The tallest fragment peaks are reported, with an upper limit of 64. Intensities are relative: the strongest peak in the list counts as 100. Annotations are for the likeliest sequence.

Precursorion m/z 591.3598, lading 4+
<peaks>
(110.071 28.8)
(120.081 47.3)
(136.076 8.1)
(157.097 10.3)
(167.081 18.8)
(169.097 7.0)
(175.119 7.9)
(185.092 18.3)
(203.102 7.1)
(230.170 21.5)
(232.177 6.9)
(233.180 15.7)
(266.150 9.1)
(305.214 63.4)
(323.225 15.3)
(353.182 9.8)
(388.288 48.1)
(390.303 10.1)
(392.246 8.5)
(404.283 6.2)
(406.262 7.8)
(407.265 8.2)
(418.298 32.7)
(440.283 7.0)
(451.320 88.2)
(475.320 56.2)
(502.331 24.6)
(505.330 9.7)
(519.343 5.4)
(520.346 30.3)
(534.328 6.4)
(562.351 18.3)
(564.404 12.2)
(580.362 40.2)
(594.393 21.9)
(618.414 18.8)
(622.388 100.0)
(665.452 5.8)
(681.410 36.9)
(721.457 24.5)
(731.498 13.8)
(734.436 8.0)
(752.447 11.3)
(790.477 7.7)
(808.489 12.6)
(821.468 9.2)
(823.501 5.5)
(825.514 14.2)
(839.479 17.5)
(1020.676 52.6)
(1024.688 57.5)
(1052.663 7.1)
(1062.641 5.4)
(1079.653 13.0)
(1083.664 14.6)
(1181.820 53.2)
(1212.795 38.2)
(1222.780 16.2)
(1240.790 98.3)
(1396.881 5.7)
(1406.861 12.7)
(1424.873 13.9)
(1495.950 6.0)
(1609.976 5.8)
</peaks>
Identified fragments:
imm(F) 120.081
internal-PS-CO 157.097
internal-PS-H2O 167.081
internal-PS 185.092
cleaved tag 305.214
a1+ 390.303
b1+ 418.298
y1+ 451.320
b2+ 475.320
y2-H2O+ 562.351
y2+ 580.362
a3+ 594.393
b3+ 622.388
y3+ 681.410
b4+ 721.457
y4-H2O+ 734.436
y4+ 752.447
b5-H2O+ 790.477
b5+ 808.489
y5-H2O+ 821.468
y5+ 839.479
a6+ 1212.795
b6-H2O+ 1222.780
b6+ 1240.790
a8+ 1396.881
b8-H2O+ 1406.861
b8+ 1424.873
Best candidate: (tmtpro)-LGFVSK(tmtpro)PSVSATEK(tmtpro) (99%)
Modifications: a TMTpro tag on the N-terminus, a TMTpro tag on K6 and a TMTpro tag on K14 | Formula: C89[13C]21H183N19[15N]6O30 | Calculated mass: 2361.4089 Da | Mass error: +0.5 ppm | Matched intensity: 59% | Bond coverage: 12 of 13 | Precursor neutral mass: 2361.410 Da | Stretches of unproven order: P7-S8

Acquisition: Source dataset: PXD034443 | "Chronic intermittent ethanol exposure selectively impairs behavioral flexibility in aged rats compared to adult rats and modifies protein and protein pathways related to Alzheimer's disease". The sample was sourced from Rattus norvegicus. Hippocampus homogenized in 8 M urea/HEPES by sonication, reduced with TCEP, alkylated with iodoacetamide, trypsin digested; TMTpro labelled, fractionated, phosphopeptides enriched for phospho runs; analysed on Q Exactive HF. Conditions of this sample: material: hippocampus; time: aged (70 weeks old at start); tmt mix: ethanol gavage and water gavage rats; fraction: 21. Cleaved with trypsin. The data come from Q Exactive HF.